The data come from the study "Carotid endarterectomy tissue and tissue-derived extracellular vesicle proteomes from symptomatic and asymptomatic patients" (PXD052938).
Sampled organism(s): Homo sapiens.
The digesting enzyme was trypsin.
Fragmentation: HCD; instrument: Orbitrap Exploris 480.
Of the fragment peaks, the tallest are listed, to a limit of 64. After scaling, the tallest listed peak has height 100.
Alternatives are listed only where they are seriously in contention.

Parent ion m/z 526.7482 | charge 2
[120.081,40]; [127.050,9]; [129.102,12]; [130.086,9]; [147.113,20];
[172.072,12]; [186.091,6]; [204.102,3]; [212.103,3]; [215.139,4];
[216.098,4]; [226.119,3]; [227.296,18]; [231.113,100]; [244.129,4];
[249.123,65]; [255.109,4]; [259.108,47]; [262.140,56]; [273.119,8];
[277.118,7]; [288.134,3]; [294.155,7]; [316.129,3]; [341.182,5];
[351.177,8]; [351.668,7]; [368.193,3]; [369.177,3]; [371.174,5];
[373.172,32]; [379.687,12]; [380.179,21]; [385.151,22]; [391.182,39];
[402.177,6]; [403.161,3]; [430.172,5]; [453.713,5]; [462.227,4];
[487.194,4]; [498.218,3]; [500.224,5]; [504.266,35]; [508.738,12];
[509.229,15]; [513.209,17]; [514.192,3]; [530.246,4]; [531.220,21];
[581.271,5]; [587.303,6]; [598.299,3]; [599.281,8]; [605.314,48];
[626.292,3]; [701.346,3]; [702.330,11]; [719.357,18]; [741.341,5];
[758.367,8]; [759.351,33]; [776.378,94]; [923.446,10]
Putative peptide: EFGNTLEDK
ID confidence: secure, 99%
PTMs: none | Chemical formula: C45H69N11O18 | Monoisotopic mass: 1051.4822 Da | Mass error: -0.3 ppm | Explained intensity: 72% | Bonds covered: 8 of 8 | Protein's organism: Homo sapiens
Fragment assignments:
147.113,y1
262.140,y2
391.182,y3
504.266,y4
605.314,y5
719.357,y6
776.378,y7
923.446,y8
462.227,y8++
277.118,b2
129.102,y1-H2O
130.086,y1-NH3
244.129,y2-H2O
373.172,y3-H2O
587.303,y5-H2O
294.155,y5-H2O++
701.346,y6-H2O
702.330,y6-NH3
351.177,y6-H2O++
351.668,y6-NH3++
758.367,y7-H2O
759.351,y7-NH3
379.687,y7-H2O++
380.179,y7-NH3++
453.713,y8-NH3++
259.108,b2-H2O
316.129,b3-H2O
430.172,b4-H2O
531.220,b5-H2O
249.123,a2
172.072,int. GN
215.139,int. TL
216.098,int. NT
255.109,int. GNT-H2O
273.119,int. GNT
120.081,F immonium